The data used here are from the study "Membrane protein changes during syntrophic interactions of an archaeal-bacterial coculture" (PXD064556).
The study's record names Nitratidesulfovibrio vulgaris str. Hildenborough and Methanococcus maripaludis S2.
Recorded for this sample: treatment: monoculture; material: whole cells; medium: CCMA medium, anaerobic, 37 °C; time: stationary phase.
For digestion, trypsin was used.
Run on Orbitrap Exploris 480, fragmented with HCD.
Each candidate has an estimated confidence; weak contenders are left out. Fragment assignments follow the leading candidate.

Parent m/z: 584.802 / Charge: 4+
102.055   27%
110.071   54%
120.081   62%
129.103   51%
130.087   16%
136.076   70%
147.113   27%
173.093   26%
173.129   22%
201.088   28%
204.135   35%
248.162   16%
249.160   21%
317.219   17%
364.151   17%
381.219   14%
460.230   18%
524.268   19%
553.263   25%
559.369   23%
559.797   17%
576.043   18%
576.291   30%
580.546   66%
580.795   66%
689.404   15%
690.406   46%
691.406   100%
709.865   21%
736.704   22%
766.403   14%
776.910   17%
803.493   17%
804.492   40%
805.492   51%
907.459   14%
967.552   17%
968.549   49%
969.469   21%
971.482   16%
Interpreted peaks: {"y1": 147.113, "y2": 248.162, "y4": 524.268, "y6": 766.403, "y9^2": 553.263, "y12^2": 709.865, "y18^3": 736.704, "b9^2": 559.797, "b16^2": 971.482, "y1-H2O": 129.103, "y1-NH3": 130.087, "parent-NH3^4": 580.546, "int(FES)": 364.151, "imm(E)": 102.055, "imm(H)": 110.071, "imm(F)": 120.081, "parent-NH3^4 isotope": 580.795}
Rank 1: KIRDEFESILHSDLEEFTK, very high
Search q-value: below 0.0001